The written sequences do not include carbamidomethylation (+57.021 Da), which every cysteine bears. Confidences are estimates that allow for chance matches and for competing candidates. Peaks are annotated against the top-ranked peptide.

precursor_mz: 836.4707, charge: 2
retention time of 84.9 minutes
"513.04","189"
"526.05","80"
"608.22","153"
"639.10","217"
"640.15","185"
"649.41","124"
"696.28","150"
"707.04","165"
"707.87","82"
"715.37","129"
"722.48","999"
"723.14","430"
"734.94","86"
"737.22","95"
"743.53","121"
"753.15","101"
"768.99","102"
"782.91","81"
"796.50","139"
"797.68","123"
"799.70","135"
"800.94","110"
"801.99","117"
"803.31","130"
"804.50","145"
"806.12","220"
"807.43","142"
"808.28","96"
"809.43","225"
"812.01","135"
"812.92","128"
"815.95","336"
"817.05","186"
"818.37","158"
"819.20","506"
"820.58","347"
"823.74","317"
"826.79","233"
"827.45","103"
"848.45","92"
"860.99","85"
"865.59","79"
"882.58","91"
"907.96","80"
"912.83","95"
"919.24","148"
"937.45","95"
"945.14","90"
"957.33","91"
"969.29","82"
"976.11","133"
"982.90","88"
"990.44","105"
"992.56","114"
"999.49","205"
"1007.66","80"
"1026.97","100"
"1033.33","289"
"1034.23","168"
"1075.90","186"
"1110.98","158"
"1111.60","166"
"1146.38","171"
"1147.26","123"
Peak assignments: b5 (526.05) | y5 (608.22) | b6 (639.10) | b7 (696.28) | y6 (707.04) | y6+i (707.87) | y14(2+) (722.48) | b8 (753.15) | y7 (806.12) | precursor-H2O(2+) (827.45) | y8 (919.24) | y9 (976.11) | y10 (1033.33) | y10+i (1034.23) | y11 (1146.38) | y11+i (1147.26)
Potential peptides:
1. IDPSILGGLVVEFGQK, 0.99
Molecular formula: C77H126N18O23
Monoisotopic mass: 1670.9243 Da
Precursor mass error: +1.5 ppm
Explained intensity: 31%

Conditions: Digestion protease: trypsin. Precursors were fragmented using CID. Fragments were measured at unit resolution, so match them within 0.5 m/z.